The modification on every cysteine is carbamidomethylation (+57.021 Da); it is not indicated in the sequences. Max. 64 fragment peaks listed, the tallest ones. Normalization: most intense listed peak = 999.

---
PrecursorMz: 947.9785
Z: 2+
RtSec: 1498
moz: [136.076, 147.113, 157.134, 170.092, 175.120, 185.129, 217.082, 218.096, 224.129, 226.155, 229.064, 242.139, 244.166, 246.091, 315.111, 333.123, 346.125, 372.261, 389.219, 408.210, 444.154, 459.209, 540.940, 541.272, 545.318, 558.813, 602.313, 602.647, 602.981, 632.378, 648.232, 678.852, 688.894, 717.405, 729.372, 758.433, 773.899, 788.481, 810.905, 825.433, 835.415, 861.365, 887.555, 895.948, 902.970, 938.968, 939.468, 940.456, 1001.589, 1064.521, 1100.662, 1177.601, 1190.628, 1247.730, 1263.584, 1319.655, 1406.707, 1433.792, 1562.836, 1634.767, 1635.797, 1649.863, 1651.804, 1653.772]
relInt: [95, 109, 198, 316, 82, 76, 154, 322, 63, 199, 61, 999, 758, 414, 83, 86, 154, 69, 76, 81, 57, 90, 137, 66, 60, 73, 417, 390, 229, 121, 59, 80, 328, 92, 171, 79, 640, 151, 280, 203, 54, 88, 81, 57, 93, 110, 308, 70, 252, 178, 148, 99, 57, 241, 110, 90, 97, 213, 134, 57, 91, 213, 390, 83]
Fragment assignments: {"147.113": "y1", "244.166": "y2", "372.261": "y3", "632.378": "y5", "788.481": "y6", "887.555": "y7", "1001.589": "y8", "1100.662": "y9", "1247.730": "y10", "688.894": "y11 2+", "1433.792": "y12", "717.405": "y12 2+", "1562.836": "y13", "1649.863": "y14", "825.433": "y14 2+", "246.091": "b2", "333.123": "b3", "648.232": "b6", "1263.584": "b11", "1651.804": "b14", "226.155": "y2-H2O", "229.064": "b2-NH3", "315.111": "b3-H2O", "444.154": "b4-H2O", "1634.767": "b14-NH3", "218.096": "a2", "938.968": "parent-H2O 2+", "939.468": "parent-NH3 2+", "217.082": "SE internal", "389.219": "PYK internal", "545.318": "RPYK internal", "136.076": "imm Y"}
Shortlist:
1. NMSEGEFVNVRPYKPK: 0.99
Molecular formula: C84H131N23O25S | Source protein: Hydrolase, CocE/NonD family (MXAN_3810, Q1D5T1) | Residues: 123-138 | Precursor neutral mass: 1893.942 Da | Order not fixed by the main ion series: N1-M2, P12-Y13

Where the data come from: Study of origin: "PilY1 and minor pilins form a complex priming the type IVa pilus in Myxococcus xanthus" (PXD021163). The origin of the sample is Myxococcus xanthus DK 1622. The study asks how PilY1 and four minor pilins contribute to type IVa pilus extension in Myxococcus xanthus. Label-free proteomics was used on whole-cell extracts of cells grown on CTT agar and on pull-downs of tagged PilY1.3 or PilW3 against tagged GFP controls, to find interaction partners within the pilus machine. Recorded for this sample: strain: DK1622 derivative. The enzyme used for digestion was trypsin. The measurements were made on Q Exactive.